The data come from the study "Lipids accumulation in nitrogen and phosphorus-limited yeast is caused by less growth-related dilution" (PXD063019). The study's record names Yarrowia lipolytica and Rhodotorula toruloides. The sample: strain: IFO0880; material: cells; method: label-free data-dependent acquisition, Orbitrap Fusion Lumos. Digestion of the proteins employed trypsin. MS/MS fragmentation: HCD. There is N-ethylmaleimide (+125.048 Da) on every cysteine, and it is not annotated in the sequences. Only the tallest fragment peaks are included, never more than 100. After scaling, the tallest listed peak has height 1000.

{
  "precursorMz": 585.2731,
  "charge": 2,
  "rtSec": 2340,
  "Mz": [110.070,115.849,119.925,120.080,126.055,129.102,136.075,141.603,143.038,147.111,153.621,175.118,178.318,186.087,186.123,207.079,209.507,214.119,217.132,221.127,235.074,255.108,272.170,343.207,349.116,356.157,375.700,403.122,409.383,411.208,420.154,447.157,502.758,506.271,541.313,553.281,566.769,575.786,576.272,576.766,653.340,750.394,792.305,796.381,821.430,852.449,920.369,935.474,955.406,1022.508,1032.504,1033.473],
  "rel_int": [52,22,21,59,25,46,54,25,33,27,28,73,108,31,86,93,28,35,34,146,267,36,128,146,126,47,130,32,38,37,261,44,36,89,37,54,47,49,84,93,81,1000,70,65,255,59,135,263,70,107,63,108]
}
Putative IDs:
#1 M[Oxidation]SNAPFYAPR [secure]
PTMs: oxidation on M1 | Chemical formula: C52H76N14O15S | Theoretical neutral mass: 1168.5335 Da | Share of listed intensity explained: 67% | Specificity: one end was not made by the enzyme | Order taken from the database: none
Annotation:
m/z 750.394: y_6
m/z 235.074: b_2
m/z 935.474: y_8
m/z 420.154: b_4
m/z 821.430: y_7
m/z 343.207: y_3
m/z 375.700: y_6 2+
m/z 272.170: y_2
m/z 349.116: b_3
m/z 1022.508: y_9
m/z 576.766: prec-NH3 2+
m/z 207.079: a_2
m/z 506.271: y_4
m/z 576.272: prec-H2O 2+
m/z 653.340: y_5
m/z 175.118: y_1
m/z 120.080: immonium F
m/z 136.075: immonium Y
m/z 356.157: b_4-CH4SO
m/z 403.122: b_4-NH3
m/z 186.087: internal NA